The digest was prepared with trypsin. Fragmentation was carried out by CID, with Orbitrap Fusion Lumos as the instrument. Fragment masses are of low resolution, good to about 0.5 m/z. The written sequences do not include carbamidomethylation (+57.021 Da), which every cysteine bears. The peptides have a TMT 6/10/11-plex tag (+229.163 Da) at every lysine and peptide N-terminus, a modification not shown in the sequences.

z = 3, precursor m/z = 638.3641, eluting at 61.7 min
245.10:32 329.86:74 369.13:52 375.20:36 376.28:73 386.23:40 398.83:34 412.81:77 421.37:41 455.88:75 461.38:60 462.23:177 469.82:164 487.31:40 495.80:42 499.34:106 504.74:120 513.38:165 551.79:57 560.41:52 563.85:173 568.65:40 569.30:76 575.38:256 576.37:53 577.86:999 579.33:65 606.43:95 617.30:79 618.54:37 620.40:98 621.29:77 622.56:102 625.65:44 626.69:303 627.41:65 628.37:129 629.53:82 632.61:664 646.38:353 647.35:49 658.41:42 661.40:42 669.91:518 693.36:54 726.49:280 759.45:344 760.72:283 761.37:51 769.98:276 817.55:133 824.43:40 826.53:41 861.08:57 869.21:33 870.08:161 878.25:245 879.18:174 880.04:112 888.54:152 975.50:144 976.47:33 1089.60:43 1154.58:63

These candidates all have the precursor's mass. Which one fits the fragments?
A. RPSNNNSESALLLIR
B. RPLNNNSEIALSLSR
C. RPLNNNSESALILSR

The answer is B. Matches among the b and y ions: 3 for A, 20 for B and 17 for C.

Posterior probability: 99%
Peak labels:
- 577.86: b8++
- 632.61: precursor-H2O+++
- 669.91: b10++
- 646.38: y6
- 759.45: y7
- 726.49: b11++
- 769.98: b12++
- 575.38: y5
- 462.23: y4
- 513.38: b7++
- 469.82: b6++
- 870.08: b14++
- 888.54: y8
- 975.50: y9
- 817.55: b13-H2O++
- 628.37: y6-H2O
- 504.74: b7-NH3++ or b7-H2O++
- 412.81: b5++
- 579.33: b3-NH3
- 1154.58: b8
- 576.37: y5 iso1
- 647.35: y6 iso1
- 1089.60: y10
- 826.53: b13++
- 824.43: b5
- 386.23: b1
- 375.20: y3
- 976.47: y9 iso1
- 245.10: y2-NH3